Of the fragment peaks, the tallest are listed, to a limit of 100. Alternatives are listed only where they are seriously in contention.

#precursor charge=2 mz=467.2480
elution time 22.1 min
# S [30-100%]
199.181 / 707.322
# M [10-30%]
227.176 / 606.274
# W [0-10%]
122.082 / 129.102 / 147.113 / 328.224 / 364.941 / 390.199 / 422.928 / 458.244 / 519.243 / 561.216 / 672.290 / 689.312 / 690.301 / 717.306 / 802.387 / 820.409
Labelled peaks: 129.102: y1-H2O, 147.113: y1, 199.181: a2, 227.176: b2, 328.224: b3, 390.199: y3, 458.244: prec-H2O++, 519.243: y4, 606.274: y5, 689.312: y6-H2O, 690.301: y6-NH3, 707.322: y6, 820.409: y7
Suggested sequence: LITSENEK (99%)
Modified residues: none
Elemental formula: C39H68N10O16
Theoretical neutral mass: 932.4815 Da
Share of listed intensity explained: 93%
Protein match: Tyrosine-protein phosphatase non-receptor type 12 (PTPN12, Q05209)
Neutral mass: 932.481 Da
Residues whose order the peaks leave open: N6-E7

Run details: Sample origin: Homo sapiens. Precursors were fragmented using HCD.